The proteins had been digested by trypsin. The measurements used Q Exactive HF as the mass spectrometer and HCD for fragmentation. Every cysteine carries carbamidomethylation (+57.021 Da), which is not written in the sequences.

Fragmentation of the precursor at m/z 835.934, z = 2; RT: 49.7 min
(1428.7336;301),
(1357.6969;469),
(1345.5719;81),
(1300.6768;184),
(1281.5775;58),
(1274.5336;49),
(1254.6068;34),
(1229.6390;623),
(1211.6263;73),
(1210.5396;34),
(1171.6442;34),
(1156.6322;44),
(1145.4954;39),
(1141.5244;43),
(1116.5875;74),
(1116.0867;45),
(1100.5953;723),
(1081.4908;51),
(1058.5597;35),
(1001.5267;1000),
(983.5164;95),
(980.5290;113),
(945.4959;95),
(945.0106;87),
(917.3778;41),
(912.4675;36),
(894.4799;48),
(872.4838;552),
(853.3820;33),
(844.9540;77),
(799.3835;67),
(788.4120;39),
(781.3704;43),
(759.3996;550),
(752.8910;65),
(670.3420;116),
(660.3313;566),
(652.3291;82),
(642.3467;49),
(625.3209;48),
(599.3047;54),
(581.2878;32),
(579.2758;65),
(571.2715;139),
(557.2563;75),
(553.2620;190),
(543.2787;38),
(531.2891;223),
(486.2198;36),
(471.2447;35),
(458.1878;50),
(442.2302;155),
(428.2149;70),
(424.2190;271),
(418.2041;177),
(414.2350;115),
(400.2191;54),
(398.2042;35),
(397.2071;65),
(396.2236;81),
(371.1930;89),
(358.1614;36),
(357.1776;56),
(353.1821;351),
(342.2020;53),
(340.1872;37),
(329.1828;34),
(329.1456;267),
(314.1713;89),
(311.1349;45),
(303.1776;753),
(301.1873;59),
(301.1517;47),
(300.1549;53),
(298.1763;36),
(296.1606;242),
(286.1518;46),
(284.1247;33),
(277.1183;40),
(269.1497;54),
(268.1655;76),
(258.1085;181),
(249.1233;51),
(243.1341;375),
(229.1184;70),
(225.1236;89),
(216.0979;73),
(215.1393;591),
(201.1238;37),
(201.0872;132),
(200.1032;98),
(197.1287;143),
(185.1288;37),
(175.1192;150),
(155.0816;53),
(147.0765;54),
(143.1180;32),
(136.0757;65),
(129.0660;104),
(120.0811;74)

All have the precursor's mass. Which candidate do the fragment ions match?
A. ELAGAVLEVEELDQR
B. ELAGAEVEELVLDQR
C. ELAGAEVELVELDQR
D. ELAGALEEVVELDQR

C, i.e. ELAGAEVELVELDQR. Series b and y, matched ions: 13 for A, 18 for B, 21 for C and 15 for D.

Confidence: confident, 99%
Labelled peaks:
mz,ion
129.0660,internal-AG
175.1192,y1
185.1288,internal-LA
200.1032,internal-AGA
201.0872,internal-AE
201.1238,internal-EV-CO
215.1393,a2
225.1236,b2-H2O
229.1184,internal-EV
243.1341,b2
258.1085,internal-GAE
286.1518,y2-NH3
296.1606,b3-H2O
300.1549,internal-AEV
303.1776,y2
314.1713,b3
329.1456,internal-AGAE
342.2020,internal-VEL
353.1821,b4-H2O
357.1776,internal-LDQ
358.1614,internal-EVE
371.1930,b4
414.2350,a5
418.2041,y3
424.2190,b5-H2O
442.2302,b5
471.2447,internal-EVEL
486.2198,internal-ELDQ
531.2891,y4
543.2787,a6
553.2620,b6-H2O
571.2715,b6
642.3467,a7
652.3291,b7-H2O
660.3313,y5
670.3420,b7
759.3996,y6
781.3704,b8-H2O
799.3835,b8
872.4838,y7
912.4675,b9
983.5164,y8-H2O
1001.5267,y8
1100.5953,y9
1211.6263,y10-H2O
1229.6390,y10
1300.6768,y11
1357.6969,y12
1428.7336,y13